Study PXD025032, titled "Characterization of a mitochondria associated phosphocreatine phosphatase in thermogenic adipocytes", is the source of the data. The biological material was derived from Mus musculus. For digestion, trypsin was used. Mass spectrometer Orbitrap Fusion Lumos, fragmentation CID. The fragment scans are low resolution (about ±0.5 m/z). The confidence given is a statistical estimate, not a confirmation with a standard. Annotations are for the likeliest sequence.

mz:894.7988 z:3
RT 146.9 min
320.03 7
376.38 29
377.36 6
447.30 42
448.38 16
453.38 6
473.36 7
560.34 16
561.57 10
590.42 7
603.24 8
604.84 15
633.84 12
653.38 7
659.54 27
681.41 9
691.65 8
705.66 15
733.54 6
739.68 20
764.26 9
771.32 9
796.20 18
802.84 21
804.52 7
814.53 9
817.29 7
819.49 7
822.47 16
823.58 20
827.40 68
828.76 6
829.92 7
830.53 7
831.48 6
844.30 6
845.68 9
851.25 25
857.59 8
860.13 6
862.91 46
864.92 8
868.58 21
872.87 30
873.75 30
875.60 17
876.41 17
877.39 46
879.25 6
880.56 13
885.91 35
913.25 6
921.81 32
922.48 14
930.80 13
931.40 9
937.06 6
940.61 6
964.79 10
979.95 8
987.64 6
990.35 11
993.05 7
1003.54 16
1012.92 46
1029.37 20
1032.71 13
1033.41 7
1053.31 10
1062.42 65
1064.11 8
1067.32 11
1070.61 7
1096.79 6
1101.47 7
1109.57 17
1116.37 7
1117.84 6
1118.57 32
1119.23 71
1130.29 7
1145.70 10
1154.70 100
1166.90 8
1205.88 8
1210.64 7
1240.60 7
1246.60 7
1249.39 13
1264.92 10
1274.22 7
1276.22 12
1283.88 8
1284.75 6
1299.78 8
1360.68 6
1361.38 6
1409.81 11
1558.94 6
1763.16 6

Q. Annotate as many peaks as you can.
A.
376.38  y1 +K(+229.16)
447.30  y2 +A
560.34  y3 +L
659.54  y4 +V
822.47  y5 +Y
921.81  y6 +V
1409.81  y12
705.66  y12++
590.42  b4
1145.70  b9
1360.68  b11 +QS
931.40  b17++
1012.92  b18++ +Y
1062.42  b19++ +V
1118.57  b20++ +L
804.52  y5-H2O
1003.54  b18-H2O++
1053.31  b19-H2O++
1109.57  b20-H2O++
875.60  a7
1032.71  y7-H2O or b8
377.36  y1 iso1
448.38  y2 iso1

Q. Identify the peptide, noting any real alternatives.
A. (+229.16)-GSSEPDTEIQSGGGTEVYVLAK(+229.16) (0.99)